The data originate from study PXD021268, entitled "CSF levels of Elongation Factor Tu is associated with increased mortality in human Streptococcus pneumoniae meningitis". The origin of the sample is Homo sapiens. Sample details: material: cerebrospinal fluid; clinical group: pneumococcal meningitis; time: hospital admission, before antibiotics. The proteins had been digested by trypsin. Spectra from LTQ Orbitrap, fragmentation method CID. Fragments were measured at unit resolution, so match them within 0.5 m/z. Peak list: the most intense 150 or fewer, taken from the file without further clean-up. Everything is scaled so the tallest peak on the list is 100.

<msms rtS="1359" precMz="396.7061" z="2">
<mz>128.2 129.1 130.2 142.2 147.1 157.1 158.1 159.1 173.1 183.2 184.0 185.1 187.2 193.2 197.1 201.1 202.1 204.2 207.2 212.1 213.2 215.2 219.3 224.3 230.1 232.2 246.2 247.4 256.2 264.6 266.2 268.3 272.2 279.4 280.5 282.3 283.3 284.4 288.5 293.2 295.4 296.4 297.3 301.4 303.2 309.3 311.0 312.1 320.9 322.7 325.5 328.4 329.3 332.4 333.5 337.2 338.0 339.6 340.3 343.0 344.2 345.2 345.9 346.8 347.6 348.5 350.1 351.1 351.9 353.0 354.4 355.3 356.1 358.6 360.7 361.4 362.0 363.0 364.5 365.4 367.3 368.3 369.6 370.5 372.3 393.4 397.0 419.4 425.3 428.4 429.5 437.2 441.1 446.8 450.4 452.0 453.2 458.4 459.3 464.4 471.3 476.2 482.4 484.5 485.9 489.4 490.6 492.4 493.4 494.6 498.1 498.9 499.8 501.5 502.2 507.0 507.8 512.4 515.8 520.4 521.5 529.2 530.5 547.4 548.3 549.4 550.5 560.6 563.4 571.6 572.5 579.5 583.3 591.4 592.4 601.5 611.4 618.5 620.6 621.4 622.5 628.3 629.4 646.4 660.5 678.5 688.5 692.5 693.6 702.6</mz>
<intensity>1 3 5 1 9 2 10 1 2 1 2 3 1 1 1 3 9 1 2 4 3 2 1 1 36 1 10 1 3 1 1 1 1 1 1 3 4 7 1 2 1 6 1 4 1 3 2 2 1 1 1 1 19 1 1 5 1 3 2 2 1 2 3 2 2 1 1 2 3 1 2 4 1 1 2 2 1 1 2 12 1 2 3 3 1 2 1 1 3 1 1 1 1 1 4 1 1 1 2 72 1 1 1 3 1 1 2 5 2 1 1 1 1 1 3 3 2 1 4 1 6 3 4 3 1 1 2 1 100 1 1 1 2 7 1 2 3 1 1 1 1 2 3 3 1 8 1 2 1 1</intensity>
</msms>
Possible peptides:
1) [Carbamidomethyl]-GDVAFVK, probability 45%
2) GD[Carbamidomethyl]VAFVK, probability 25%
Matched peaks for the leading candidate: 129.1 [y1-H2O] | 130.2 [y1-NH3] | 147.1 [y1] | 202.1 [a2] | 212.1 [b2-H2O] | 230.1 [b2] | 246.2 [y2] | 329.3 [b3] | 464.4 [y4] | 563.4 [y5] | 628.3 [b6-H2O] | 646.4 [b6] | 678.5 [y6]